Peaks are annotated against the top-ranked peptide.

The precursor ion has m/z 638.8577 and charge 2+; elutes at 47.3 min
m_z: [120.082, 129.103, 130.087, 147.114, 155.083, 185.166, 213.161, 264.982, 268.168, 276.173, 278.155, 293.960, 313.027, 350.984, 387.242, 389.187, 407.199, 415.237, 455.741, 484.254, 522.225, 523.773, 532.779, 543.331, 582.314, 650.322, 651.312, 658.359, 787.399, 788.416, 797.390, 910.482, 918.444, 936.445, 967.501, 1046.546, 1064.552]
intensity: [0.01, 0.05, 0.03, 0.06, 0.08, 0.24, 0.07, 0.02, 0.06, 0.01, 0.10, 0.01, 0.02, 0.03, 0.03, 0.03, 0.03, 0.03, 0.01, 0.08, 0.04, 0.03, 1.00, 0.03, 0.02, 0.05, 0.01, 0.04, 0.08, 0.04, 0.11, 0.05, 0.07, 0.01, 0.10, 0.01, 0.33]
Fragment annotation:
y(1)+ +K 147.114
y(2)+ +M 278.155
y(3)+ +E 407.199
y(4)+ +D 522.225
y(5)+ +K 650.322
y(6)+ +F 797.390
y(7)+ +L 910.482
y(7)++ 455.741
y(8)+ +G 967.501
y(8)++ 484.254
y(9)+ +P 1064.552
y(9)++ 532.779
y(10)++ +V 582.314
b(2)+ +LV 213.161
y(1)-H2O+ 129.103
y(1)-NH3+ 130.087
y(3)-H2O+ 389.187
y(9)-H2O+ 1046.546
y(9)-H2O++ 523.773
a(2)+ 185.166
internal PG 155.083
internal PGL 268.168
internal FK 276.173
internal PGLF 415.237
internal PGLFK 543.331
internal PGLFKD 658.359
imm. F 120.082
ID: LVPGLFKDEMK (moderate); alternatively LVPGLFKN[Deamidated]EMK (very weak)
Different peptides fit this precursor.

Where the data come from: The sample was sourced from Homo sapiens. Proteolysis was carried out with trypsin. For these spectra the fragmentation method was HCD.